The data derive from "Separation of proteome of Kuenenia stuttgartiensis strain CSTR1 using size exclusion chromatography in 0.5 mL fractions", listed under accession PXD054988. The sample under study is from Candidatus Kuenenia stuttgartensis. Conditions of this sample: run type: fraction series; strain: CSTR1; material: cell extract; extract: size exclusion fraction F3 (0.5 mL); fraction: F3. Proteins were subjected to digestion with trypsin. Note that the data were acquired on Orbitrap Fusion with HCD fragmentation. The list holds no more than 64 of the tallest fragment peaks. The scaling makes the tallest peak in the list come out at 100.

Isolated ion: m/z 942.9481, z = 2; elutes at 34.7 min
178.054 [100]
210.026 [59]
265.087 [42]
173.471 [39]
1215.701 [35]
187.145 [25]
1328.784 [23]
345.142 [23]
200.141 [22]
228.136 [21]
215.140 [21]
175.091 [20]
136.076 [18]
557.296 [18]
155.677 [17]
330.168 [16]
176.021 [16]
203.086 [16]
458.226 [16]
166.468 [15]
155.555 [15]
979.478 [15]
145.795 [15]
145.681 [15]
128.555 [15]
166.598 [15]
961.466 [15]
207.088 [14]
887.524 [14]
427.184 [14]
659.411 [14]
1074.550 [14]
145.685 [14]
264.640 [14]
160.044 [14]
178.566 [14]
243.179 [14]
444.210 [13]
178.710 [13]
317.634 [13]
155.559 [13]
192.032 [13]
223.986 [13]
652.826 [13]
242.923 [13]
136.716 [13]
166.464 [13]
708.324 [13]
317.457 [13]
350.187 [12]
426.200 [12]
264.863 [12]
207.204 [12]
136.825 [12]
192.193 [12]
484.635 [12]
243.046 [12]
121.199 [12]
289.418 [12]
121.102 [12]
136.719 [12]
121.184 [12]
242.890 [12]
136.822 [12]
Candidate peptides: {"TLDSAGYTGLLTENLAMD": 0.70, "anything else": 0.30}
Assigned peaks: 265.09 y2, 215.14 b2, 330.17 b3, 708.32 b7, 979.48 b10, 961.47 b10-H2O, 1074.55 b11-H2O, 187.15 a2, 136.08 imm. Y